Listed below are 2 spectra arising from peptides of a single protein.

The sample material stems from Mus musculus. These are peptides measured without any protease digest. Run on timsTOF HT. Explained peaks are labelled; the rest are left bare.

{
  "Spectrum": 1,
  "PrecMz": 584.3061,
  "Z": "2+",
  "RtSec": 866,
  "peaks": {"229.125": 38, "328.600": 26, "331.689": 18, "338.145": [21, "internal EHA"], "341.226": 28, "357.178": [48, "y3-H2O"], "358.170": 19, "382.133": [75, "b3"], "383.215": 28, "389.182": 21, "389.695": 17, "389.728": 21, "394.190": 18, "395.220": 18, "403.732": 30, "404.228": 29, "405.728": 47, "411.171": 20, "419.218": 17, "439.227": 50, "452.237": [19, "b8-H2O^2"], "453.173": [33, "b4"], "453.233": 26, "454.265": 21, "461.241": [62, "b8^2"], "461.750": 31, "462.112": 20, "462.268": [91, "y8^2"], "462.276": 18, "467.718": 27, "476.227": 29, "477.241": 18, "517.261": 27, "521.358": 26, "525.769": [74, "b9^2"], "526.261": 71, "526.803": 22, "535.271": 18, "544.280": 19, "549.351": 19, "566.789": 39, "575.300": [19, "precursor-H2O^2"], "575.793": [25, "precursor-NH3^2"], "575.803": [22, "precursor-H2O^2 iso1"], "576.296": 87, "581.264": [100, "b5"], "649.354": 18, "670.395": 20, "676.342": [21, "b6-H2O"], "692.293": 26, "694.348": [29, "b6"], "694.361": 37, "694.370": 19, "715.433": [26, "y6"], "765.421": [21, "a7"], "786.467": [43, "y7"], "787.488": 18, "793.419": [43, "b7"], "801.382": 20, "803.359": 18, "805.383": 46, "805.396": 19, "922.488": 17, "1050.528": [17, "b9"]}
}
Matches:
- DEHAKLVQEV 99%

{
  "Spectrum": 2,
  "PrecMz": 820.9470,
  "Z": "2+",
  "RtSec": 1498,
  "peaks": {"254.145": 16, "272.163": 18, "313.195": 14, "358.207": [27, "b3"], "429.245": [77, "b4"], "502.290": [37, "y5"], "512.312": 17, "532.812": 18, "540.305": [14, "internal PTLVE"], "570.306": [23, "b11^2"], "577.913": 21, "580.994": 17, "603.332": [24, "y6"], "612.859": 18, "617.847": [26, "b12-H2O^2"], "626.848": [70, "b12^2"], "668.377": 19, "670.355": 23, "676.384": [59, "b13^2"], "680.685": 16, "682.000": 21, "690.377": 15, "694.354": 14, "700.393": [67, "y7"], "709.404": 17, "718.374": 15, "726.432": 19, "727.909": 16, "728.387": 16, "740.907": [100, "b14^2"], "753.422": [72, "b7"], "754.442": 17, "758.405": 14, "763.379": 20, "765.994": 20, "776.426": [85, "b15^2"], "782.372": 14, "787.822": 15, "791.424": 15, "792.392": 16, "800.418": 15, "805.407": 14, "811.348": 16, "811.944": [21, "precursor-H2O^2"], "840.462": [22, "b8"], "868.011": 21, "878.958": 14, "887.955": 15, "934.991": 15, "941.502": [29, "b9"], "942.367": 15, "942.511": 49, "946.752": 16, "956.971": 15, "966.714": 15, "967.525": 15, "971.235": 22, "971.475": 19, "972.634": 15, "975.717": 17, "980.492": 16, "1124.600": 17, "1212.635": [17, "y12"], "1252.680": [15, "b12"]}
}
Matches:
- TQKAPQVSTPTLVEAA 99%

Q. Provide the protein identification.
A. Albumin (Alb, P07724).

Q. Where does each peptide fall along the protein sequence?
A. DEHAKLVQEV (61-70), TQKAPQVSTPTLVEAA (436-451).

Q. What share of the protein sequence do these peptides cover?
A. 26 of 608 amino acid residues (4%).